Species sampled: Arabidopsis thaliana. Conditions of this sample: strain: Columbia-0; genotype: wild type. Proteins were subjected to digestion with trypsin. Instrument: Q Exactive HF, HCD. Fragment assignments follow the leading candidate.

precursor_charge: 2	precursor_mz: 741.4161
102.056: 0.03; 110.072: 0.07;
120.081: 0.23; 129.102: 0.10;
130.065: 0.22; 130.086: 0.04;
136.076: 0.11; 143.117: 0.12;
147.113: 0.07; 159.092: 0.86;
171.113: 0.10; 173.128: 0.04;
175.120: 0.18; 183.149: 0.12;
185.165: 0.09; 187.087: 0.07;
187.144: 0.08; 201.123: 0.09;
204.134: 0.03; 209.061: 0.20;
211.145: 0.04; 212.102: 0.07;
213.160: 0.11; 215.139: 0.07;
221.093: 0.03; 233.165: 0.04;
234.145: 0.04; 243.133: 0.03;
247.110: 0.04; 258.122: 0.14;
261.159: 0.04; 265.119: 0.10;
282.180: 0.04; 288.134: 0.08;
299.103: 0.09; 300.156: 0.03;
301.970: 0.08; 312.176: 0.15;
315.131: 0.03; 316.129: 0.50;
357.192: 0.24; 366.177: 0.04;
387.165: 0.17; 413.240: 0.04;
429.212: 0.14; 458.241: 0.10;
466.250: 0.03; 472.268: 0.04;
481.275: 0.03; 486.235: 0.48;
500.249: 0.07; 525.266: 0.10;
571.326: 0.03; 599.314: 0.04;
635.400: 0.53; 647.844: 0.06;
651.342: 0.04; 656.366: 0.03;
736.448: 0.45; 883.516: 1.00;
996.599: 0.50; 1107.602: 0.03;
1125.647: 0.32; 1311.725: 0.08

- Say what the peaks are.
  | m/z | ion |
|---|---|
| 883.516 | y7+ |
| 159.092 | W immonium |
| 635.400 | y5+ |
| 996.599 | y8+ |
| 316.129 | internal WE |
| 486.235 | b4+ |
| 736.448 | y6+ |
| 1125.647 | y9+ |
| 357.192 | b3+ |
| 120.081 | F immonium |
| 175.120 | y1+ |
| 387.165 | internal AWE |
| 312.176 | y2+ |
| 429.212 | internal WEI |
| 258.122 | internal AW |
| 143.117 | a2+ |
| 183.149 | internal PL-CO |
| 171.113 | b2+ |
| 458.241 | a4+ |
| 1311.725 | y10+ |
| 288.134 | internal WE-CO |
| 500.249 | internal AWEI |
| 110.072 | H immonium |
| 215.139 | internal EI-CO |
| 211.145 | internal PL |
| 261.159 | internal IF |
| 233.165 | internal IF-CO |
| 599.314 | b5+ |
| 102.056 | E immonium |
| 656.366 | y10++ |
| 571.326 | a5+ |
| 243.133 | internal EI |

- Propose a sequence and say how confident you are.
  VAWEIFTPLLHR
ID confidence: high, 99%

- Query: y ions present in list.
  y1, y2, y5, y6, y7, y8, y9 and y10.

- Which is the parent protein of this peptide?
  Glucose-6-phosphate 1-dehydrogenase 6, cytoplasmic (G6PD6, Q9FJI5), residues 461 to 472 (not unique: other genes encoding it, 1).

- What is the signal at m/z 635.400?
  That's y5+ at m/z 635.400, in other words the last 5 residues (PLLHR), charge 1+.

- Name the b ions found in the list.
  b2, b3, b4 and b5.